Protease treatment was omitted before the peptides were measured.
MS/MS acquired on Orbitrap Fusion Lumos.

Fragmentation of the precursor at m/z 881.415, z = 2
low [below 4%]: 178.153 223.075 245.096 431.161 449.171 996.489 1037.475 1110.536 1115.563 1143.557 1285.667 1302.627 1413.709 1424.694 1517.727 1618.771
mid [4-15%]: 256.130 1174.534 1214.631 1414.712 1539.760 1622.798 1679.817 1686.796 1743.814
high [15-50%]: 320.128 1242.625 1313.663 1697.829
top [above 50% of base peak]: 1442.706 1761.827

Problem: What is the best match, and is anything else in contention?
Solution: [Acetyl]-TTSQKHRDFVAEPM[Oxidation]G (99%)

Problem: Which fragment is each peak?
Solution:
- 223.075: y2+
- 320.128: y3+
- 449.171: y4+
- 1037.475: y9+
- 1174.534: y10+
- 1302.627: y11+
- 1517.727: y13+
- 1618.771: y14+
- 996.489: b8+
- 1143.557: b9+
- 1242.625: b10+
- 1313.663: b11+
- 1442.706: b12+
- 1539.760: b13+
- 1686.796: b14+
- 256.130: y3-CH4SO+
- 431.161: y4-H2O+
- 1110.536: y10-CH4SO+
- 1424.694: b12-H2O+
- 1622.798: b14-CH4SO+
- 1115.563: a9+
- 1214.631: a10+
- 1285.667: a11+
- 1414.712: a12+
- 1761.827: p+
- 245.096: PM[Oxidation] internal

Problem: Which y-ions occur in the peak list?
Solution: y2, y3, y4, y9, y10, y11, y13 and y14.

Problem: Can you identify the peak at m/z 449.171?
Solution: It is y4+ at m/z 449.171: the last 4 residues (EPMG), charge 1+.